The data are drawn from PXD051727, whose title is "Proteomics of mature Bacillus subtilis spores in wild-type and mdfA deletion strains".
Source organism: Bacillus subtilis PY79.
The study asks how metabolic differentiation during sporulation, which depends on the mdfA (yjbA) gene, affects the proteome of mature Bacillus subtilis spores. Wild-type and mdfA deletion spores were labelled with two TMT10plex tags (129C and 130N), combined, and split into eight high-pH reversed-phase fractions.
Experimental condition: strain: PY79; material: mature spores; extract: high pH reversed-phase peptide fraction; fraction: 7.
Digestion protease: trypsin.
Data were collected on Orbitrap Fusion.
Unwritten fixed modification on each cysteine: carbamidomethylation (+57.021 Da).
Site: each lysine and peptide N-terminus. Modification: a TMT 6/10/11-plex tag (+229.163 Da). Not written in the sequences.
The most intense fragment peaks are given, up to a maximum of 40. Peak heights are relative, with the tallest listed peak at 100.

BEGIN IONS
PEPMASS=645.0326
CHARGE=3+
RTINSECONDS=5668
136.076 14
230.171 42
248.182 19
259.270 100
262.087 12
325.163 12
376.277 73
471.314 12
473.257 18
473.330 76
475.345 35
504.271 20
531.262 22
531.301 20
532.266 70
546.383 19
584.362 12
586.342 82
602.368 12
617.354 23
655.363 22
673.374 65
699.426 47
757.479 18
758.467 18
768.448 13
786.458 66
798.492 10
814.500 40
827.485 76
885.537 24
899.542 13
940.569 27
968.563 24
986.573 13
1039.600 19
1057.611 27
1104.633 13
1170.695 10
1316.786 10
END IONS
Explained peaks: 586.34 -> b3, 827.49 -> b5, 473.33 -> y2, 376.28 -> y1, 699.43 -> b4, 230.17 -> tag ion, 940.57 -> b6, 473.26 -> b2, 584.36 -> y3-H2O, 602.37 -> y3, 798.49 -> y5-CH4SO
Shortlist:
* NEILQLMM(+15.99)IEPK [60%]
* NEILQLM(+15.99)MIEPK [40%]
Observed mass: 1932.076 Da